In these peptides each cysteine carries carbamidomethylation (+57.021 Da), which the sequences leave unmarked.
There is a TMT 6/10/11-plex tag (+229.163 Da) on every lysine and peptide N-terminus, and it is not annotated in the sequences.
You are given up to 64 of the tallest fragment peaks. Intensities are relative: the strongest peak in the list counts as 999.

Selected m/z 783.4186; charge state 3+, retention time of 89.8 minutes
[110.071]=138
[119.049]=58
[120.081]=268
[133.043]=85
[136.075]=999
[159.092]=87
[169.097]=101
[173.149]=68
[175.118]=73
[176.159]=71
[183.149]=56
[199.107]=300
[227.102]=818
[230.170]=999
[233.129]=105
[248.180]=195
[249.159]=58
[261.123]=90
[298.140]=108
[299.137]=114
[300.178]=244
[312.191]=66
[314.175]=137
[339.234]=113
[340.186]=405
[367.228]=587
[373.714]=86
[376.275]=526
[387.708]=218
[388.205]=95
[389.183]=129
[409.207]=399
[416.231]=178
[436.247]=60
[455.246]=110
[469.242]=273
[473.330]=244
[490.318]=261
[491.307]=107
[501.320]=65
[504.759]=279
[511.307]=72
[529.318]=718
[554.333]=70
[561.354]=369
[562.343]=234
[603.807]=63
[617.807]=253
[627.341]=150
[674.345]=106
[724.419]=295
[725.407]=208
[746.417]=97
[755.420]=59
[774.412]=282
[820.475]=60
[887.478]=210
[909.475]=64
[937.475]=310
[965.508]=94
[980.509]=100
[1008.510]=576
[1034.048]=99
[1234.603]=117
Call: HPYFYAPELLYYANK selected as M+1 (medium, 80%)
Precursor neutral mass: 2347.234 Da (M+1 peak)
Marked peaks:
ion	m/z
immonium H	110.071
immonium F	120.081
immonium Y	136.075
internal-AP	169.097
internal-PE-CO	199.107
internal-PE	227.102
intact tag	230.170
internal-PY-CO	233.129
internal-PY	261.123
internal-APE	298.140
b3²⁺	314.175
a1	339.234
internal-PEL	340.186
b1	367.228
y1	376.275
b4²⁺	387.708
b5²⁺	469.242
y2	490.318
b6²⁺	504.759
y3	561.354
b8²⁺	617.807
b3	627.341
b9²⁺	674.345
y4	724.419
a4	746.417
b4	774.412
y5	887.478
a5	909.475
b5	937.475
b6	1008.510
b8	1234.603

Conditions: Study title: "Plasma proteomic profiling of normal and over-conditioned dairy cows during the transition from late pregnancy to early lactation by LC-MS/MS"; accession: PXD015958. Organism(s): Bos taurus. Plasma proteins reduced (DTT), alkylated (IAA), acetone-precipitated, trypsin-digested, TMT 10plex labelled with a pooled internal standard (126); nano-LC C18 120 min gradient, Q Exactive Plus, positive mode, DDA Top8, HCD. Proteolysis: trypsin. Mass spectrometer used: Q Exactive Plus.